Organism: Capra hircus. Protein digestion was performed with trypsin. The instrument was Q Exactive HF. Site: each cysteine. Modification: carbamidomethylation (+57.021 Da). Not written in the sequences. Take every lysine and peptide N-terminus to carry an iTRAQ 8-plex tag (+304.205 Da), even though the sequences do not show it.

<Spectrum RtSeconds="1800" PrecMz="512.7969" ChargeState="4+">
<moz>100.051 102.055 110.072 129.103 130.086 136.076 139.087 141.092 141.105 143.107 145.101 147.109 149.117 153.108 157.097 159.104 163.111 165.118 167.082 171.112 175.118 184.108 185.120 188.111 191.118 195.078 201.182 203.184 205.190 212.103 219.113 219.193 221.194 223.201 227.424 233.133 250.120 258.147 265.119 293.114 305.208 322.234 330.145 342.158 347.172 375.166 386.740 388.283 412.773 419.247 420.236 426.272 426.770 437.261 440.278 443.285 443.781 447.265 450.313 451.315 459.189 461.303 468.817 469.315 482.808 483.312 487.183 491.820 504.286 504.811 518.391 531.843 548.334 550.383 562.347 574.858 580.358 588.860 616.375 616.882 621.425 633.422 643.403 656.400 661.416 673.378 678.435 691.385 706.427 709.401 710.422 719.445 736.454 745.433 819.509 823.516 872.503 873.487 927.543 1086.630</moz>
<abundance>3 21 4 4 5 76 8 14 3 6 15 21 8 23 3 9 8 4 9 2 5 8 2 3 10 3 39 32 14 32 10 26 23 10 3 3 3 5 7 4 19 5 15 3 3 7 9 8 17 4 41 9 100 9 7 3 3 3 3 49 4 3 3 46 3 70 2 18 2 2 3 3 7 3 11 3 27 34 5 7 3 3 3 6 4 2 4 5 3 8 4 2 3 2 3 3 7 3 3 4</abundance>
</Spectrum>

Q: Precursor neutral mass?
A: Subtract 1.00728 from the m/z and multiply the result by 4: 2047.158 Da.

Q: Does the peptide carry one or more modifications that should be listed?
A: The answer is no.

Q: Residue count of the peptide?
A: Residue count: 9.

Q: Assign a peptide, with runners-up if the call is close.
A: DKLPNYEEK (99%)

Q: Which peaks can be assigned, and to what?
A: 102.055 (imm. E), 136.076 (imm. Y), 305.208 (tag ion), 375.166 (int PNY), 420.236 (b_1), 426.770 (b_2^2+), 451.315 (y_1), 483.312 (b_3^2+), 531.843 (b_4^2+), 562.347 (y_2-H2O), 580.358 (y_2), 588.860 (b_5^2+), 691.385 (y_3-H2O), 709.401 (y_3)

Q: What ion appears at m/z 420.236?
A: m/z 420.236 is assigned as b_1, that is, the first residue (D), charge 1+.